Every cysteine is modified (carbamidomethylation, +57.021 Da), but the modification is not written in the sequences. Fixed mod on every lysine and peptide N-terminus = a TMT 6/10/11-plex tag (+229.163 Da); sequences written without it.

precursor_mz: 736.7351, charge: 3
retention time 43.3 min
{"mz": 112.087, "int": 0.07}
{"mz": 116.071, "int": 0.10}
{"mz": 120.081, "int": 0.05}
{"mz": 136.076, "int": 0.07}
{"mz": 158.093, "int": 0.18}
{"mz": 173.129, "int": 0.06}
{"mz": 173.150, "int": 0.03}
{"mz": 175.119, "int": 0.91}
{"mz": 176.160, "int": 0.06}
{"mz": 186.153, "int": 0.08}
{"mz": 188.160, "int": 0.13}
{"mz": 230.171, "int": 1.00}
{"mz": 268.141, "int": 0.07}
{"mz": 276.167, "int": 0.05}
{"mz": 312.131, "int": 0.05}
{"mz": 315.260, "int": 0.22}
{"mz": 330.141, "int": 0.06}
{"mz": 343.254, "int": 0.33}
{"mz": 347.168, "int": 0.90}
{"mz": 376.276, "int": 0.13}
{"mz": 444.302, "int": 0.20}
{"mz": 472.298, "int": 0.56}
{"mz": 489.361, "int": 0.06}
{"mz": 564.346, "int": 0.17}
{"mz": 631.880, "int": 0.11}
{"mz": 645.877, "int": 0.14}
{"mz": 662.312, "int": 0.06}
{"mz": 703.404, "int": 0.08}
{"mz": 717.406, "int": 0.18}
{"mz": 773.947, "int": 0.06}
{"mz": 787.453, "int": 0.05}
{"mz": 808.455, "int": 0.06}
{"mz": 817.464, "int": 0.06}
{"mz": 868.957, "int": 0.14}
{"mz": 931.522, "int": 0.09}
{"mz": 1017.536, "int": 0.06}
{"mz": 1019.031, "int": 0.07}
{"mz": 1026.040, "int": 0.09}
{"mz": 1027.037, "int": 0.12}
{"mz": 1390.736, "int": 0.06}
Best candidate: LEPSNKYE(+14.02)ISIDGDR, 0.90
Modifications: methylation on E8 | Calculated monoisotopic mass: 2207.1840 Da | Bond coverage: 9 of 14 | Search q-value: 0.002 | From protein: Titin (Ttn, A2ASS6) | Position in protein: 9585-9599 | Taxon: Mus musculus | Order not shown by the fragments: P3-K6, I11-D12, G13-D14
Fragment assignments:
y1: 175.12
y3: 347.17
y6: 662.31
y13^2: 868.96
b1: 343.25
b2: 472.30
b6^2: 564.35
b7^2: 645.88
b8^2: 717.41
b9^2: 773.95
b10^2: 817.46
b12^2: 931.52
b14^2: 1017.54
y1-17: 158.09
y3-17: 330.14
b10-18^2: 808.46
a1: 315.26
a2: 444.30
imm R-17: 112.09
imm Y: 136.08
cleaved tag: 230.17

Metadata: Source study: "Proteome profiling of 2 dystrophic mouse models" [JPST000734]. In terms of species, the sample is from Mus musculus. Sample conditions: strain: C57BL/6 background; material: tibialis anterior muscle; health: mixed: healthy and Duchenne muscular dystrophy models; time: 80 weeks of age; multiplexed genotypes: wild type, mdx, mdx52 (3 mice each); fraction: IEF fraction 51. The protease used was trypsin. Instrument = Q Exactive; fragmentation = HCD.